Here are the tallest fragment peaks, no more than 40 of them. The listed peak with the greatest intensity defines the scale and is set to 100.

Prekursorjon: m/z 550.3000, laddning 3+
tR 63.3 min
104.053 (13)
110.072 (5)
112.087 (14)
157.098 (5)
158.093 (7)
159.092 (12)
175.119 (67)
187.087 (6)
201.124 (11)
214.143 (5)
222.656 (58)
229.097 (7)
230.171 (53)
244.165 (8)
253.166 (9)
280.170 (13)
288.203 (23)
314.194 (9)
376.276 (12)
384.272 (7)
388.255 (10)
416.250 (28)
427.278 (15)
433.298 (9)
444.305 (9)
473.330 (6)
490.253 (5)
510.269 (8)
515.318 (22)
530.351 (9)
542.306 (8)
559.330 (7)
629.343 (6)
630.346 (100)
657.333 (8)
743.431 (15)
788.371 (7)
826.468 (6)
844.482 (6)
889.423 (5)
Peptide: [TMT6plex]-WVDLTMDDIRR
How sure: strong, 90%
Chemical formula: C69[13C]4H118N19[15N]O21S; Precursor mass error: +10.7 ppm; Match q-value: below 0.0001; Precursor neutral mass: 1647.878 Da; Residues the ladder does not order: M6-D7, I9-R10
Fragment annotation:
ion	m/z
Imm-M	104.05
Imm-R-NH3	112.09
y1-NH3	158.09
Imm-W	159.09
y1	175.12
y3-NH3²⁺	214.14
y3²⁺	222.66
whole tag	230.17
y4²⁺	280.17
y2-NH3	314.19
a1	388.26
b1	416.25
y3-NH3	427.28
y3	444.31
y8²⁺	510.27
b2	515.32
y4-NH3	542.31
y4	559.33
b3	630.35
y5-NH3	657.33
b4	743.43
y6-NH3	788.37
b5-H2O	826.47
b5	844.48
y7-NH3	889.42

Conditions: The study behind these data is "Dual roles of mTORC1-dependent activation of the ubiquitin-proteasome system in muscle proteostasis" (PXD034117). Taxon: Mus musculus. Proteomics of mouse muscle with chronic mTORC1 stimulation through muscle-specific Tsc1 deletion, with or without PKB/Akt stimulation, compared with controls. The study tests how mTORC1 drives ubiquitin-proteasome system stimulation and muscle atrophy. Sample details: material: skeletal muscle. Cleaved with trypsin. Analysis was carried out on Q Exactive HF.